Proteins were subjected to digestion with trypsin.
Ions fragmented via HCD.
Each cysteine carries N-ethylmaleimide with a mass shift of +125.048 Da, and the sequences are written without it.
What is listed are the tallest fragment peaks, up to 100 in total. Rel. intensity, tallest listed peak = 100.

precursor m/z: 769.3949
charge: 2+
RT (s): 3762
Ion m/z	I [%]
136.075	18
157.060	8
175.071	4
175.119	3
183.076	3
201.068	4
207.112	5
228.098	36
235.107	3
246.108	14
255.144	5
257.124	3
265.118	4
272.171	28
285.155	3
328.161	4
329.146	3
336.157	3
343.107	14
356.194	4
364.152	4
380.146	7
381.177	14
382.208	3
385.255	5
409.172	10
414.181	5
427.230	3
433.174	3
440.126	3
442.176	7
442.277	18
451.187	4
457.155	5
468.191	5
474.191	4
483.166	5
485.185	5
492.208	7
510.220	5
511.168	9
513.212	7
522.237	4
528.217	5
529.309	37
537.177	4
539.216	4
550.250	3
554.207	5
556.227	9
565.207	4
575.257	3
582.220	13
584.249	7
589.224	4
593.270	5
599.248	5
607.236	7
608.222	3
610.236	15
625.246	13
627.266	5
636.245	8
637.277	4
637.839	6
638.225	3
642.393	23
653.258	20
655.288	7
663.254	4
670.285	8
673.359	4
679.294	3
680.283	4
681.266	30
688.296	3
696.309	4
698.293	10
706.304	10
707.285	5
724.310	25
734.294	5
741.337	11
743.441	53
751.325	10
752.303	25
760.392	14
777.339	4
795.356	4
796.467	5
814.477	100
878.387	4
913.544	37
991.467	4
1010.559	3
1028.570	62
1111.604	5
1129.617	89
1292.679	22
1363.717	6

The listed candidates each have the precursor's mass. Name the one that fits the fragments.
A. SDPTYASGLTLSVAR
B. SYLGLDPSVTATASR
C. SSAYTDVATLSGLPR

C
b and y ions matched in the spectrum: 1 for A, 1 for B and 20 for C.

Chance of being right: 0.99
Ions assigned:
- y8, 814.477
- y11, 1129.617
- y10, 1028.570
- y7, 743.441
- y5, 529.309
- y9, 913.544
- b3-H2O, 228.098
- y2, 272.171
- b7, 724.310
- y6, 642.393
- y12, 1292.679
- y4, 442.277
- imm Y, 136.075
- b3, 246.108
- a4, 381.177
- p-H2O 2+, 760.392
- b6, 625.246
- b7-H2O, 706.304
- b4, 409.172
- b2-H2O, 157.060
- b6-H2O, 607.236
- b5-H2O, 492.208
- YTD internal, 380.146
- y12-H2O 2+, 637.839
- y13, 1363.717
- AY-CO internal, 207.112
- b5, 510.220
- y11-H2O, 1111.604
- y3, 385.255
- y2-NH3, 255.144
- y8-H2O, 796.467
- b10-H2O, 991.467
- y13-H2O 2+, 673.359
- b8-H2O, 777.339
- b9-H2O, 878.387
- YT internal, 265.118
- b2, 175.071
- b8, 795.356
- AY internal, 235.107
- AYT internal, 336.157
- y1, 175.119
- y10-H2O, 1010.559